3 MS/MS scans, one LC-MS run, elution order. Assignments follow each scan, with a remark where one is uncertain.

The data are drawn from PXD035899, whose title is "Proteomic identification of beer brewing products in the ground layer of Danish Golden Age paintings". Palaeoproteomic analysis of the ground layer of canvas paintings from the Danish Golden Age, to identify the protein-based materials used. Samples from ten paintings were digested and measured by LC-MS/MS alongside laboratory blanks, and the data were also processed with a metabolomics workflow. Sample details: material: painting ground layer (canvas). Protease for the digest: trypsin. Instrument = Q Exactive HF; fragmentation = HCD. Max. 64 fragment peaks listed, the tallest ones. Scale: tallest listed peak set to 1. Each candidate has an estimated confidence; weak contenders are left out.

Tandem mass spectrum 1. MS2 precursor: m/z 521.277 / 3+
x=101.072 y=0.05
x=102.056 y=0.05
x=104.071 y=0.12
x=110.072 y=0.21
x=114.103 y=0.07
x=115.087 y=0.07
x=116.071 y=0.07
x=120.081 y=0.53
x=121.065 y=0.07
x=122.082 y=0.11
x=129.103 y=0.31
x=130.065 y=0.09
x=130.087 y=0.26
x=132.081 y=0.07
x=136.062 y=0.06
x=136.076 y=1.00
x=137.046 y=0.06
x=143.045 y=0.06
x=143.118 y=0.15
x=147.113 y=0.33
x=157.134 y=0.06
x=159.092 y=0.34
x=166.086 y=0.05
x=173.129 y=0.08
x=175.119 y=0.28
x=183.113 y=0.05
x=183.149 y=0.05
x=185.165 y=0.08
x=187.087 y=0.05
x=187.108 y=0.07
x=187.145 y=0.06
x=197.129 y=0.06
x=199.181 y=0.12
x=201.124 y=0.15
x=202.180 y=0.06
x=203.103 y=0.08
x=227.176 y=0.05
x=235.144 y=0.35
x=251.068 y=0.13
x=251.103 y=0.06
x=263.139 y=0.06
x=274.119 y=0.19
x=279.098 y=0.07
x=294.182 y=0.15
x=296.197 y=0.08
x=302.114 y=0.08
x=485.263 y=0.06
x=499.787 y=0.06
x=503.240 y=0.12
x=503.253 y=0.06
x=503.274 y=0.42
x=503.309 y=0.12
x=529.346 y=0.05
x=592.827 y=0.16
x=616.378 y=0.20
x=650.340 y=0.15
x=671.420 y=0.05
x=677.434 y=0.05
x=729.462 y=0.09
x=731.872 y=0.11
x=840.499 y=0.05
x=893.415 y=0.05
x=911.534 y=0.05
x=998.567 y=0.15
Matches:
1. VYDWSAYK(me)QLFK (confidence 85%)
Matched intensity: 53%
Annotated peaks:
x=101.072 y=0.05 "imm. Q"
x=102.056 y=0.05 "unknown"
x=104.071 y=0.12 "unknown"
x=110.072 y=0.21 "unknown"
x=114.103 y=0.07 "unknown"
x=115.087 y=0.07 "unknown"
x=116.071 y=0.07 "unknown"
x=120.081 y=0.53 "imm. F"
x=121.065 y=0.07 "unknown"
x=122.082 y=0.11 "unknown"
x=129.103 y=0.31 "y1-H2O"
x=130.065 y=0.09 "unknown"
x=130.087 y=0.26 "y1-NH3"
x=132.081 y=0.07 "unknown"
x=136.062 y=0.06 "unknown"
x=136.076 y=1.00 "imm. Y"
x=137.046 y=0.06 "unknown"
x=143.045 y=0.06 "unknown"
x=143.118 y=0.15 "unknown"
x=147.113 y=0.33 "y1"
x=157.134 y=0.06 "unknown"
x=159.092 y=0.34 "imm. W"
x=166.086 y=0.05 "unknown"
x=173.129 y=0.08 "unknown"
x=175.119 y=0.28 "unknown"
x=183.113 y=0.05 "unknown"
x=183.149 y=0.05 "unknown"
x=185.165 y=0.08 "unknown"
x=187.087 y=0.05 "unknown"
x=187.108 y=0.07 "unknown"
x=187.145 y=0.06 "unknown"
x=197.129 y=0.06 "unknown"
x=199.181 y=0.12 "unknown"
x=201.124 y=0.15 "unknown"
x=202.180 y=0.06 "unknown"
x=203.103 y=0.08 "unknown"
x=227.176 y=0.05 "unknown"
x=235.144 y=0.35 "a2"
x=251.068 y=0.13 "unknown"
x=251.103 y=0.06 "YD-CO internal"
x=263.139 y=0.06 "b2"
x=274.119 y=0.19 "WS internal"
x=279.098 y=0.07 "YD internal"
x=294.182 y=0.15 "y2"
x=296.197 y=0.08 "unknown"
x=302.114 y=0.08 "DW internal"
x=485.263 y=0.06 "unknown"
x=499.787 y=0.06 "y8(2+)"
x=503.240 y=0.12 "unknown"
x=503.253 y=0.06 "unknown"
x=503.274 y=0.42 "unknown"
x=503.309 y=0.12 "unknown"
x=529.346 y=0.05 "unknown"
x=592.827 y=0.16 "y9(2+)"
x=616.378 y=0.20 "unknown"
x=650.340 y=0.15 "y10(2+)"
x=671.420 y=0.05 "unknown"
x=677.434 y=0.05 "y5"
x=729.462 y=0.09 "unknown"
x=731.872 y=0.11 "y11(2+)"
x=840.499 y=0.05 "y6"
x=893.415 y=0.05 "unknown"
x=911.534 y=0.05 "y7"
x=998.567 y=0.15 "y8"

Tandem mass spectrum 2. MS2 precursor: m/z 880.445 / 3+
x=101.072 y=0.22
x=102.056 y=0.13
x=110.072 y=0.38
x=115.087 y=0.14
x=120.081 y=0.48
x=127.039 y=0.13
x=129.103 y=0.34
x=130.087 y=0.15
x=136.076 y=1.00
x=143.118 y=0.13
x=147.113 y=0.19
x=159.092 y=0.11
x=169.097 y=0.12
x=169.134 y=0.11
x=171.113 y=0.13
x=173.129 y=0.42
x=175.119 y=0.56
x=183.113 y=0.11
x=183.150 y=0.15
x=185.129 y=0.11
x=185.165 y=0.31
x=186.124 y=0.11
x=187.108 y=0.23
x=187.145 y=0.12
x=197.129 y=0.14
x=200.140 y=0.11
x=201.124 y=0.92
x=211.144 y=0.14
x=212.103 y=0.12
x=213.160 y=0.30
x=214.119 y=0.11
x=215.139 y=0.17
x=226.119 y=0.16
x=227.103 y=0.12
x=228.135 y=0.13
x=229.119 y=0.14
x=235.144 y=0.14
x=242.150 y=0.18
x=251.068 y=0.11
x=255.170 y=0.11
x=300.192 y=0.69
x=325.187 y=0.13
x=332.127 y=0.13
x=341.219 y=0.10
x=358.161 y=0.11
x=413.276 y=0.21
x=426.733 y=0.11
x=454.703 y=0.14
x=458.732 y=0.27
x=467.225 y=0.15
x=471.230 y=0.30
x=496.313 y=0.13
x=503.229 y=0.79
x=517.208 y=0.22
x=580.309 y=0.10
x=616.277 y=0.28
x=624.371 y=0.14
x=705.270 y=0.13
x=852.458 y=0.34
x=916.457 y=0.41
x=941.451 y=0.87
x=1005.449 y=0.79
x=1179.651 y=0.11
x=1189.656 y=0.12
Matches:
1. SLVLQTLPSMSN(deam)VYVPPEC(cam)SIM(ox)R selected as M+1 (confidence 55%)
2. SLVLQTLPSMSNVYVPPEC(cam)SIM(ox)R selected as M+2 (confidence 25%)
The extra dalton could be deamidation or an isotope peak.
Annotated peaks for the leading candidate:
x=101.072 y=0.22 "imm. Q"
x=102.056 y=0.13 "imm. E"
x=110.072 y=0.38 "unknown"
x=115.087 y=0.14 "unknown"
x=120.081 y=0.48 "unknown"
x=127.039 y=0.13 "unknown"
x=129.103 y=0.34 "unknown"
x=130.087 y=0.15 "unknown"
x=136.076 y=1.00 "imm. Y"
x=143.118 y=0.13 "unknown"
x=147.113 y=0.19 "unknown"
x=159.092 y=0.11 "unknown"
x=169.097 y=0.12 "unknown"
x=169.134 y=0.11 "unknown"
x=171.113 y=0.13 "unknown"
x=173.129 y=0.42 "a2"
x=175.119 y=0.56 "y1"
x=183.113 y=0.11 "b2-H2O"
x=183.150 y=0.15 "unknown"
x=185.129 y=0.11 "unknown"
x=185.165 y=0.31 "unknown"
x=186.124 y=0.11 "unknown"
x=187.108 y=0.23 "unknown"
x=187.145 y=0.12 "unknown"
x=197.129 y=0.14 "unknown"
x=200.140 y=0.11 "unknown"
x=201.124 y=0.92 "b2"
x=211.144 y=0.14 "unknown"
x=212.103 y=0.12 "unknown"
x=213.160 y=0.30 "unknown"
x=214.119 y=0.11 "unknown"
x=215.139 y=0.17 "unknown"
x=226.119 y=0.16 "unknown"
x=227.103 y=0.12 "unknown"
x=228.135 y=0.13 "unknown"
x=229.119 y=0.14 "unknown"
x=235.144 y=0.14 "unknown"
x=242.150 y=0.18 "unknown"
x=251.068 y=0.11 "unknown"
x=255.170 y=0.11 "unknown"
x=300.192 y=0.69 "b3"
x=325.187 y=0.13 "unknown"
x=332.127 y=0.13 "unknown"
x=341.219 y=0.10 "VLQ internal"
x=358.161 y=0.11 "unknown"
x=413.276 y=0.21 "b4"
x=426.733 y=0.11 "unknown"
x=454.703 y=0.14 "y7(2+)"
x=458.732 y=0.27 "unknown"
x=467.225 y=0.15 "unknown"
x=471.230 y=0.30 "y8-CH4SO(2+)"
x=496.313 y=0.13 "unknown"
x=503.229 y=0.79 "y8(2+)"
x=517.208 y=0.22 "unknown"
x=580.309 y=0.10 "unknown"
x=616.277 y=0.28 "unknown"
x=624.371 y=0.14 "b6-H2O"
x=705.270 y=0.13 "unknown"
x=852.458 y=0.34 "unknown"
x=916.457 y=0.41 "unknown"
x=941.451 y=0.87 "y8-CH4SO"
x=1005.449 y=0.79 "y8"
x=1179.651 y=0.11 "unknown"
x=1189.656 y=0.12 "unknown"

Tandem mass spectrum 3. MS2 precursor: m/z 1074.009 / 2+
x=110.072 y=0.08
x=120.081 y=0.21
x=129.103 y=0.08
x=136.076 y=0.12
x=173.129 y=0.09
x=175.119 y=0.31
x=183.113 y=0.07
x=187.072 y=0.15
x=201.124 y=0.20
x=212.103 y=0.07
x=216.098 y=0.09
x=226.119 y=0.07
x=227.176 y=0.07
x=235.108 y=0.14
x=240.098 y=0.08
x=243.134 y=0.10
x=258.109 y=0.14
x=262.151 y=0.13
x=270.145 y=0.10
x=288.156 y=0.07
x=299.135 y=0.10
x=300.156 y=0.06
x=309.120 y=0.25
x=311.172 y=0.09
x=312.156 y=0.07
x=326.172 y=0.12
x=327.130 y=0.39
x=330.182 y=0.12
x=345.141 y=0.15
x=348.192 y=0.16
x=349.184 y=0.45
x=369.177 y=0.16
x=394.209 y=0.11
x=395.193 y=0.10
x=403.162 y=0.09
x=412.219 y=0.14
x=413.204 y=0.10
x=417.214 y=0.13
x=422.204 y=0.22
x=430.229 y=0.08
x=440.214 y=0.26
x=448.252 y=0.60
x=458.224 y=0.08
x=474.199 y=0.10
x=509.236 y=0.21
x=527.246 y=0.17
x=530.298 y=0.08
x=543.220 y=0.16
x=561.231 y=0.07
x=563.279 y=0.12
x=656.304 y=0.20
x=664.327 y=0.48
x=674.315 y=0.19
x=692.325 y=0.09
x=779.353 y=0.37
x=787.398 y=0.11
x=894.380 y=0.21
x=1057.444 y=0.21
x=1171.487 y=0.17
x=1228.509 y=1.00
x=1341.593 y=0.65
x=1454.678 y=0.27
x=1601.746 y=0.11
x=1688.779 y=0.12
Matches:
1. EGASLSFILGNYDDTDVSSR selected as M+1 (confidence 99%)
Matched intensity: 74%
Annotated peaks:
x=110.072 y=0.08 "unknown"
x=120.081 y=0.21 "imm. F"
x=129.103 y=0.08 "unknown"
x=136.076 y=0.12 "imm. Y"
x=173.129 y=0.09 "SL-CO internal"
x=175.119 y=0.31 "y1"
x=183.113 y=0.07 "SL-H2O internal"
x=187.072 y=0.15 "b2"
x=201.124 y=0.20 "SL internal"
x=212.103 y=0.07 "unknown"
x=216.098 y=0.09 "GAS internal"
x=226.119 y=0.07 "unknown"
x=227.176 y=0.07 "IL internal"
x=235.108 y=0.14 "SF internal"
x=240.098 y=0.08 "b3-H2O"
x=243.134 y=0.10 "unknown"
x=258.109 y=0.14 "b3"
x=262.151 y=0.13 "y2"
x=270.145 y=0.10 "SLS-H2O internal"
x=288.156 y=0.07 "SLS internal"
x=299.135 y=0.10 "unknown"
x=300.156 y=0.06 "unknown"
x=309.120 y=0.25 "unknown"
x=311.172 y=0.09 "unknown"
x=312.156 y=0.07 "unknown"
x=326.172 y=0.12 "unknown"
x=327.130 y=0.39 "b4-H2O"
x=330.182 y=0.12 "LSF-H2O internal"
x=345.141 y=0.15 "b4"
x=348.192 y=0.16 "LSF internal"
x=349.184 y=0.45 "y3"
x=369.177 y=0.16 "unknown"
x=394.209 y=0.11 "unknown"
x=395.193 y=0.10 "unknown"
x=403.162 y=0.09 "unknown"
x=412.219 y=0.14 "unknown"
x=413.204 y=0.10 "unknown"
x=417.214 y=0.13 "unknown"
x=422.204 y=0.22 "unknown"
x=430.229 y=0.08 "a5"
x=440.214 y=0.26 "b5-H2O"
x=448.252 y=0.60 "y4"
x=458.224 y=0.08 "b5"
x=474.199 y=0.10 "unknown"
x=509.236 y=0.21 "unknown"
x=527.246 y=0.17 "b6-H2O"
x=530.298 y=0.08 "unknown"
x=543.220 y=0.16 "unknown"
x=561.231 y=0.07 "unknown"
x=563.279 y=0.12 "y5"
x=656.304 y=0.20 "unknown"
x=664.327 y=0.48 "y6"
x=674.315 y=0.19 "b7-H2O"
x=692.325 y=0.09 "b7"
x=779.353 y=0.37 "y7"
x=787.398 y=0.11 "b8-H2O"
x=894.380 y=0.21 "y8"
x=1057.444 y=0.21 "y9"
x=1171.487 y=0.17 "y10"
x=1228.509 y=1.00 "y11"
x=1341.593 y=0.65 "y12"
x=1454.678 y=0.27 "y13"
x=1601.746 y=0.11 "y14"
x=1688.779 y=0.12 "y15"